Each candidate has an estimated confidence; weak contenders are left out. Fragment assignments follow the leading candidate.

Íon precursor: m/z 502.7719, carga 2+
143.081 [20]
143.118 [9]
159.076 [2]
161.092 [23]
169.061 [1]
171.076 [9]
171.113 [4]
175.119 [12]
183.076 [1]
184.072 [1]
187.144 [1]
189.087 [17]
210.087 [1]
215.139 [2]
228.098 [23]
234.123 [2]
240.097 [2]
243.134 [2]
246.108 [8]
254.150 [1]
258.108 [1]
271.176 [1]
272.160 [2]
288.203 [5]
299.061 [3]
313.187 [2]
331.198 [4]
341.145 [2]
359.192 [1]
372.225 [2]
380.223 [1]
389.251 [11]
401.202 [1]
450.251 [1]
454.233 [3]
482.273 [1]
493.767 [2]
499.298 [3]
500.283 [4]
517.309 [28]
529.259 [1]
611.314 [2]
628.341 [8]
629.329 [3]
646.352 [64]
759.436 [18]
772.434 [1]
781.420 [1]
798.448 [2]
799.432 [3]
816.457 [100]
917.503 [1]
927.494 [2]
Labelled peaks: 143.118 internal GL-28 | 159.076 internal TG | 161.092 a_2 | 171.076 b_2-18 | 171.113 internal GL | 175.119 y_1 | 187.144 internal TI-28 | 189.087 b_2 | 215.139 internal TI | 228.098 b_3-18 | 240.097 internal EQ-18 | 243.134 internal LE | 246.108 b_3 | 254.150 internal TGL-18 | 258.108 internal EQ | 271.176 y_2-17 | 272.160 internal TGL | 288.203 y_2 | 331.198 a_4 | 359.192 b_4 | 372.225 y_3-17 | 380.223 y_6^2 | 389.251 y_3 | 401.202 internal TGLE | 450.251 y_8-18^2 | 493.767 precursor-18^2 | 499.298 y_4-18 | 500.283 y_4-17 | 517.309 y_4 | 628.341 y_5-18 | 629.329 y_5-17 | 646.352 y_5 | 759.436 y_6 | 798.448 y_7-18 | 799.432 y_7-17 | 816.457 y_7 | 917.503 y_8
Best match: STGLEQTIR
Assignment confidence: very strong
Molecular formula: C41H73N13O16
Error: -0.6 ppm
Bond coverage: 8 of 8
Precursor neutral mass: 1003.529 Da
Order not shown by the fragments: none

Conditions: Enzyme used for proteolysis: trypsin. Instrument = Orbitrap Fusion.